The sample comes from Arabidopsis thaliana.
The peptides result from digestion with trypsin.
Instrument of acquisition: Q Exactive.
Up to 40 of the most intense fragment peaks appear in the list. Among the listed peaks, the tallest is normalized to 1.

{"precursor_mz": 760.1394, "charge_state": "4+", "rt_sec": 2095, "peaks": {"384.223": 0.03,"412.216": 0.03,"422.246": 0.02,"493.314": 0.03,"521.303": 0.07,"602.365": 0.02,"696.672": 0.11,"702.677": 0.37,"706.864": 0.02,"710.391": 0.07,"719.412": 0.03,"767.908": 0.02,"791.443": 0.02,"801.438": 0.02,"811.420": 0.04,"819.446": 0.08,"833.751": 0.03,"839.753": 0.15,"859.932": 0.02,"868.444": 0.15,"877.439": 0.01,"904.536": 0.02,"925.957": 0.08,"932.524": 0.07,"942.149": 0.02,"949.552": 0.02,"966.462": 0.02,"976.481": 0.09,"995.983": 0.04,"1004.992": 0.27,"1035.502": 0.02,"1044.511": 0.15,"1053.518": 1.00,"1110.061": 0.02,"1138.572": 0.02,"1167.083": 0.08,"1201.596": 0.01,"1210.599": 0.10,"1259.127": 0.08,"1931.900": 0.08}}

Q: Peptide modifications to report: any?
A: None.

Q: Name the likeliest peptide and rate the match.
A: VGGPPLPSGGLPGTDNSDQARDFSLALKDR
Certainty: almost certain, 99%

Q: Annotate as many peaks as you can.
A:
- 602.365: y5
- 949.552: y8 +FSL
- 710.391: y12++
- 767.908: y13++ +D
- 811.420: y14++ +S
- 868.444: y15++ +N
- 925.957: y16++ +D
- 976.481: y17++ +T
- 1004.992: y18++ +G
- 1053.518: y19++ +P
- 702.677: y19+++
- 1110.061: y20++ +L
- 1138.572: y21++ +G
- 1167.083: y22++ +G
- 1210.599: y23++ +S
- 1259.127: y24++ +P
- 839.753: y24+++
- 877.439: y25+++ +L
- 942.149: y27+++ +PP
- 706.864: y27++++
- 819.446: b10
- 932.524: b11 +L
- 859.932: y15-NH3++
- 995.983: y18-H2O++
- 1044.511: y19-H2O++
- 1201.596: y23-H2O++
- 791.443: a10